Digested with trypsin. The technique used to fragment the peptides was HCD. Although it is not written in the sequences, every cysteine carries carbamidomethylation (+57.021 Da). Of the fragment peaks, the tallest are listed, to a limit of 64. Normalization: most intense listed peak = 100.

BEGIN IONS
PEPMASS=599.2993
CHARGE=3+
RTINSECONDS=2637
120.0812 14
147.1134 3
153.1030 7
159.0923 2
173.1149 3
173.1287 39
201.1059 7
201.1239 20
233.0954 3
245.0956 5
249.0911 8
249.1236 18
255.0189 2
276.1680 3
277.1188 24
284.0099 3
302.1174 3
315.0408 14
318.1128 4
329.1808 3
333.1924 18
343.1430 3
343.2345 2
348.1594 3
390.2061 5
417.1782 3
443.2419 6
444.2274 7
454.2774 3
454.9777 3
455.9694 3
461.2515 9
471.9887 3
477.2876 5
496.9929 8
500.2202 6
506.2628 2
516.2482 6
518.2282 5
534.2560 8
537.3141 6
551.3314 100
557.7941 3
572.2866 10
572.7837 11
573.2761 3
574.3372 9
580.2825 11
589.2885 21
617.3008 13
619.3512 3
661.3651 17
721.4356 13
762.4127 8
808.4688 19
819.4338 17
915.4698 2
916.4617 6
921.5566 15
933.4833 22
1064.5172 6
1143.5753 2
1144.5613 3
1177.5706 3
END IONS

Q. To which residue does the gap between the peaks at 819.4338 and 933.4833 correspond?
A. The spacing of 114.0495 matches asparagine (N), whose residue mass is 114.0429.

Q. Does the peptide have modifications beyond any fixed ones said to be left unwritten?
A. Yes, namely oxidation on M3.

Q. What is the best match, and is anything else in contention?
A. {"SLM[Oxidation]TSVPMNGTSIQWK": "99%"}

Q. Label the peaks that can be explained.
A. {"y1+": 147.11, "imm(W)": 159.09, "a2+": 173.13, "b2+": 201.12, "internal SIQ": 329.18, "y2+": 333.19, "internal PMN": 343.14, "b3+": 348.16, "y3-H2O+": 443.24, "y3-NH3+": 444.23, "y3+": 461.25, "b5-H2O+": 518.23, "y10-H2O++": 572.29, "y10-NH3++": 572.78, "y4+": 574.34, "b6-H2O+": 617.30, "y5+": 661.37, "y6+": 762.41, "y7+": 819.43, "y8-H2O+": 915.47, "y8-NH3+": 916.46, "y8+": 933.48, "y9+": 1064.52, "y10-H2O+": 1143.58, "y10-NH3+": 1144.56}

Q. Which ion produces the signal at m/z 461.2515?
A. The peak at m/z 461.2515 is the ion y3+, which here means the last 3 residues (QWK), charge 1+.

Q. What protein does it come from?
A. Endothelin-1 receptor (EDNRA, P25101), residues 393 to 408.